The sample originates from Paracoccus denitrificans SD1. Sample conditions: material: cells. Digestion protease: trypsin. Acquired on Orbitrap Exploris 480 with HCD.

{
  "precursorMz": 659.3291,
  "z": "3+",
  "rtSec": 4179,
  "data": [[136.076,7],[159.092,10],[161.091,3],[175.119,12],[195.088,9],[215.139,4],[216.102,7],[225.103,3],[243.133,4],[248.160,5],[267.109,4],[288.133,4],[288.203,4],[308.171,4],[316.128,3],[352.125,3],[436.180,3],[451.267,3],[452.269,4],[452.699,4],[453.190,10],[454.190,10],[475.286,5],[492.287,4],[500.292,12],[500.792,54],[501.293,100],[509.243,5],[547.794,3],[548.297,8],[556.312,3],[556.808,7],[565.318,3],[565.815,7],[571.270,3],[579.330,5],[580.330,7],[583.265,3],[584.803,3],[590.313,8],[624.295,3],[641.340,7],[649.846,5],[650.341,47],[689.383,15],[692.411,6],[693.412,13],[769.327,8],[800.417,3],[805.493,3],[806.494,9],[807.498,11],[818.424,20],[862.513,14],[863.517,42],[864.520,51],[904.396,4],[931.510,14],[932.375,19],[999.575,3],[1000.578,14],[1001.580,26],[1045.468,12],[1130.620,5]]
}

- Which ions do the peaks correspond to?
    248.160 y2
  475.286 y4
  590.313 y5
  689.383 y6
  818.424 y7
  931.510 y8
  583.265 b5
  769.327 b7
  1045.468 b9
  800.417 y7-H2O
  161.091 a2
  136.076 immonium Y
  159.092 immonium W

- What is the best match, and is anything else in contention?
  TSAWHGEYILEVDNITK, 99%
Likely also present: WEHGLLQYLR (2+, m/z 657.85): y1 175.119, y2 288.203, b2 316.128, y3 451.267, b3 453.190, y5 692.411, y6 805.493, y7 862.513, y8 999.575